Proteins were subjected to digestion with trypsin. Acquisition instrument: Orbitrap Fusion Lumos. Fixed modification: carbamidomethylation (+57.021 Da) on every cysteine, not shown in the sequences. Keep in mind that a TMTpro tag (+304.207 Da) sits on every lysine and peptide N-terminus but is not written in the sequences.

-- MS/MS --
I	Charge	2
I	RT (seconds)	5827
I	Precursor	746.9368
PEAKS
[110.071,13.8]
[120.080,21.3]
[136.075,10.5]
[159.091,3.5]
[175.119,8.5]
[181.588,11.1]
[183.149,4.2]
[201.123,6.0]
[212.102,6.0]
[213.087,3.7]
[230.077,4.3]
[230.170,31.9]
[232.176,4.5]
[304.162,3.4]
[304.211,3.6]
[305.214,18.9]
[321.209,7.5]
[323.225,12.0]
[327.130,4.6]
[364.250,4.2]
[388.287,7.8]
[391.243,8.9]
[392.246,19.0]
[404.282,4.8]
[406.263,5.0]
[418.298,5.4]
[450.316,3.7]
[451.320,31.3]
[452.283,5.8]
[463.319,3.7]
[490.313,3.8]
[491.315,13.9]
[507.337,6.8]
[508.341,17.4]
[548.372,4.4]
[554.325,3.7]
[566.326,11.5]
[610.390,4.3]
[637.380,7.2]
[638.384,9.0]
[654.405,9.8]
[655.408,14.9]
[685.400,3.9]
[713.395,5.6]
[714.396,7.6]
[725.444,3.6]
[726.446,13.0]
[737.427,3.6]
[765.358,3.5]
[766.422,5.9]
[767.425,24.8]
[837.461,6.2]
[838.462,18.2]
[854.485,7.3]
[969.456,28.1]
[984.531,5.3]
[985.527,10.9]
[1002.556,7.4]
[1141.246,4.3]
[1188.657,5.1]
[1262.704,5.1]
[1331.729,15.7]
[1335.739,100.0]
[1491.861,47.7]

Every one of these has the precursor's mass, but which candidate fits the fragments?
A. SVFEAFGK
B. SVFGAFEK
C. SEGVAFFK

Option A, SVFEAFGK. Matched ions (b and y): 11 for A, 5 for B and 2 for C.

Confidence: high, 99%
Explained peaks: 120.08: immonium F; 305.21: intact tag; 364.25: a1; 392.25: b1; 451.32: y1; 463.32: a2; 491.32: b2; 508.34: y2; 610.39: a3; 638.38: b3; 655.41: y3; 726.45: y4; 767.43: b4; 838.46: b5; 985.53: b6; 1002.56: y6